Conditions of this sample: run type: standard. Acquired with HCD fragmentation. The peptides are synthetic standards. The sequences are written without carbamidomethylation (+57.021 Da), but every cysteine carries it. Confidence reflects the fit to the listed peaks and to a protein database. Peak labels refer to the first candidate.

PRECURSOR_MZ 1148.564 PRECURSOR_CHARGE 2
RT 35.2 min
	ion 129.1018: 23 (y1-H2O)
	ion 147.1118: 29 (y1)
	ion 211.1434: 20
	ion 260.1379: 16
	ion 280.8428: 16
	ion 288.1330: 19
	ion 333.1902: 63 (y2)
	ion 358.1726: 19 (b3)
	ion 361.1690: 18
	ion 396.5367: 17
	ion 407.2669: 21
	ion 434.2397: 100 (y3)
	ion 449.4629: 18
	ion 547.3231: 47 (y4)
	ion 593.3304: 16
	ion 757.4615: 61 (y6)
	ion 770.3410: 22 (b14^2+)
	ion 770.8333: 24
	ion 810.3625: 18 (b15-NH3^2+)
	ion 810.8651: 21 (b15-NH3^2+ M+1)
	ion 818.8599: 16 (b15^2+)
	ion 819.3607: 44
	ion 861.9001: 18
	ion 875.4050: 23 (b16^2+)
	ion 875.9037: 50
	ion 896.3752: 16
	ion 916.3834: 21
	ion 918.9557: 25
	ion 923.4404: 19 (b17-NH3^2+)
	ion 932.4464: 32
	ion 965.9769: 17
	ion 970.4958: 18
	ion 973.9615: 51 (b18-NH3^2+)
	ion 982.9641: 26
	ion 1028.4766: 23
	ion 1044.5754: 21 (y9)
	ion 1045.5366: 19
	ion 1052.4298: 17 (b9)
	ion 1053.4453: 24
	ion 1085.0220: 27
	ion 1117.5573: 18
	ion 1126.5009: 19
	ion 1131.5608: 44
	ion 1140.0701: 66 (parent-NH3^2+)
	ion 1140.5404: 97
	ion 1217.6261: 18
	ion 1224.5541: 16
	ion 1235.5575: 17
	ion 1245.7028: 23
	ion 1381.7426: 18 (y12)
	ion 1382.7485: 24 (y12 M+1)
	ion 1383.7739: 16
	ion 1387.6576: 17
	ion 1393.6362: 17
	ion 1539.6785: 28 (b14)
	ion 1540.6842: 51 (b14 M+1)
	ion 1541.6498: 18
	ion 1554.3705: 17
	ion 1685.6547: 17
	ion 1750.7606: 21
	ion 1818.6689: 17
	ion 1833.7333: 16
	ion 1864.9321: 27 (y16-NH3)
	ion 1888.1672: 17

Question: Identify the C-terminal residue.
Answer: Lysine (K).

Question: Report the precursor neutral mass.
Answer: That works out to 2295.113 Da: (m/z − 1.00728) × 2.

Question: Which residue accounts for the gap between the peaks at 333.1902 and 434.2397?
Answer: The difference is 101.0495, which corresponds to threonine (T), residue mass 101.0477.

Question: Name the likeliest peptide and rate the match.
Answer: KNDGENQEHSLGTEPIITWK
Probability: 0.99

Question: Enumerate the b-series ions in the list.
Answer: b3, b9, b14, b15 and b16.

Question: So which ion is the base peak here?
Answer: The peak at m/z 434.2397 comes from y3, that is, the last 3 residues (TWK), charge 1+.

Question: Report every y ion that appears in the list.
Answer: y1, y2, y3, y4, y6, y9 and y12.

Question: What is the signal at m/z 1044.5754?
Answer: The peak at m/z 1044.5754 is assigned to y9, which represents the last 9 residues (GTEPIITWK), charge 1+.